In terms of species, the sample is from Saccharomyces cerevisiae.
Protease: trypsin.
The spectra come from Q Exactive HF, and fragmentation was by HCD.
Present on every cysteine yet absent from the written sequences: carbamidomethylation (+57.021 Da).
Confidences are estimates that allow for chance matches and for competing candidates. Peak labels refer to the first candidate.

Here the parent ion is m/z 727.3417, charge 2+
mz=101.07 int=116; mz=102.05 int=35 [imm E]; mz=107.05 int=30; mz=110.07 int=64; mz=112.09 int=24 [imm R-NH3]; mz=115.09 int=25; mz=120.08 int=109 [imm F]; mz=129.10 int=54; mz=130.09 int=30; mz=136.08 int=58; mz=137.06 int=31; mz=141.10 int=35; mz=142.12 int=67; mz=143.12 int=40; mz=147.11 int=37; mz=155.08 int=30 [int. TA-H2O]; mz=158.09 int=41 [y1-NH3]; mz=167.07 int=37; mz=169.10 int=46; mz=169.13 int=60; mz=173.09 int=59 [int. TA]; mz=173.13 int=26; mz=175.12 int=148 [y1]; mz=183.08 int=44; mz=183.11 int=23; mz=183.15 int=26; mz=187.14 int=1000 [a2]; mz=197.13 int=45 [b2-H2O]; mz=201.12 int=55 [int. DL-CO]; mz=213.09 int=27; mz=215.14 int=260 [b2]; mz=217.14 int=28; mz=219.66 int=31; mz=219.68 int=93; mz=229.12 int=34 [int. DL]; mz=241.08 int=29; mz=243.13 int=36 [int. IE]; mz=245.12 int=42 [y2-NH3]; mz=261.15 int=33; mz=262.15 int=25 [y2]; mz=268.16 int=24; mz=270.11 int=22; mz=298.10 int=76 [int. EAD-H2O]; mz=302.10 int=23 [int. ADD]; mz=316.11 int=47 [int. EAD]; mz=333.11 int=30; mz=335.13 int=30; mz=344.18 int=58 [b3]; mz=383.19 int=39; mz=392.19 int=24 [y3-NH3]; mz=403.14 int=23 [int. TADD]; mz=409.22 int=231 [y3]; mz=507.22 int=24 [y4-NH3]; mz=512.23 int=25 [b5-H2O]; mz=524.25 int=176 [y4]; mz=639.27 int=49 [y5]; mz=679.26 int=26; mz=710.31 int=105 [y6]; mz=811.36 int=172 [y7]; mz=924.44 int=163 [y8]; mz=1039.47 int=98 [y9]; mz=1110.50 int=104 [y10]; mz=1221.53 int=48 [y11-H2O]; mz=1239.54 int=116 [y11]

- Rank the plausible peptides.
  #1 TIEADLTADDFSR, probability 99%

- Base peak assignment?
  m/z 187.14 represents a2, namely the first 2 residues (TI), charge 1+, minus CO.

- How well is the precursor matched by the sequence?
  Theoretical m/z 727.3439; mass error -3.0 ppm.

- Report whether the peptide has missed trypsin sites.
  It has none.

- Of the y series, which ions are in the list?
  y1, y2, y3, y4, y5, y6, y7, y8, y9, y10 and y11.